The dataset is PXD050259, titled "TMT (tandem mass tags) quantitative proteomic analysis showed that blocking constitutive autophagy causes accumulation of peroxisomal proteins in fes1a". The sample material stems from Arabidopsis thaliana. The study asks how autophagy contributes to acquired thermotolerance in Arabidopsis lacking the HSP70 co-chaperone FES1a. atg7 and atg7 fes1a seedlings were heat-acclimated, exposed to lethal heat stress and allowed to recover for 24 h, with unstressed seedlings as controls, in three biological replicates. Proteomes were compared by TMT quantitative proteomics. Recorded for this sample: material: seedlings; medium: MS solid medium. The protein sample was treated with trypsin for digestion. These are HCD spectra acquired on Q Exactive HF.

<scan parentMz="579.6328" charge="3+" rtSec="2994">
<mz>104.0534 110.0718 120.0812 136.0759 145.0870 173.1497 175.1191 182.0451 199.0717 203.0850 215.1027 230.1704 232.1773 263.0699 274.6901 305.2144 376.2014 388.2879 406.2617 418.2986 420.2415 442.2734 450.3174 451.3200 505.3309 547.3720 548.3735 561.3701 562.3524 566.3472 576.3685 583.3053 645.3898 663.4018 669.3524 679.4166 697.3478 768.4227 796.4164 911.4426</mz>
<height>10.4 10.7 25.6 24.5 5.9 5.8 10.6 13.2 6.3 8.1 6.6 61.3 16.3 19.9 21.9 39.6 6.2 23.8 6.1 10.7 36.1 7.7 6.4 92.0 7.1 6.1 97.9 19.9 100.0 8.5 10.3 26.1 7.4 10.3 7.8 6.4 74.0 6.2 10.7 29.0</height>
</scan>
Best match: [+304.2071]-DYNVDM[+15.9949]MPK[+304.2071]
Chance of being right: 90%
Lower-ranked matches: [+304.2071]-DYNVDMM[+15.9949]PK[+304.2071], 5%
Same sequence; the site is what is uncertain.
Modified residues: a TMTpro tag on the N-terminus, oxidation on M6 and a TMTpro tag on K9
Calculated mass: 1735.8770 Da
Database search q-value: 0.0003
Measured neutral mass: 1735.877 Da
Peak assignments for the leading candidate: 451.32 y1, 548.37 y2, 274.69 y2(2+), 679.42 y3, 420.24 b1, 583.31 b2, 697.35 b3, 796.42 b4, 911.44 b5, 669.35 a3, 768.42 a4, 215.10 int VD, 263.07 int DM[+15.9949], 104.05 imm M, 136.08 imm Y, 305.21 intact tag